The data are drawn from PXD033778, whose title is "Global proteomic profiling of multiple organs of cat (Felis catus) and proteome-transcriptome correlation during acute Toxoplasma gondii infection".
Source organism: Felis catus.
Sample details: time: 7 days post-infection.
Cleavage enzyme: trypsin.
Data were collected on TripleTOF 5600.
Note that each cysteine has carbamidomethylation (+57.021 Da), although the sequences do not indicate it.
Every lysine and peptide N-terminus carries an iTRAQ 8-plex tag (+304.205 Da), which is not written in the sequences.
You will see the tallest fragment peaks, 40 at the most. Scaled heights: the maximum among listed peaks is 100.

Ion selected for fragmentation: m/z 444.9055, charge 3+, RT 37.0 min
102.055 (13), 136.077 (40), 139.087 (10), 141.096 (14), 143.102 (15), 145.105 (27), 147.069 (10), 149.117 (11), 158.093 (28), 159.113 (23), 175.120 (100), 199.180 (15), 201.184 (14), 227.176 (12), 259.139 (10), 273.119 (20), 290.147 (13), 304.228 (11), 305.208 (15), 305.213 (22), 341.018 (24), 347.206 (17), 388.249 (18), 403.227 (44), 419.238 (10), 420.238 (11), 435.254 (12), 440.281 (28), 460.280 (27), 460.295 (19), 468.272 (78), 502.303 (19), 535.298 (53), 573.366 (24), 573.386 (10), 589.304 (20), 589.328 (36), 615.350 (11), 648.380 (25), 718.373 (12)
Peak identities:
175.120 → y1
290.147 → y2
403.227 → y3
502.303 → y4
589.328 → y5
718.373 → y6
468.272 → b1
615.350 → b2
158.093 → y1-NH3
273.119 → y2-NH3
440.281 → a1
102.055 → imm. E
136.077 → imm. Y
305.213 → whole tag
Sequence: YFESVLDR
Confidence: 0.99
Monoisotopic mass: 1331.7028 Da
Error: -6.1 ppm
Matched intensity: 50%
Measured neutral mass: 1331.695 Da
Order not shown by the fragments: none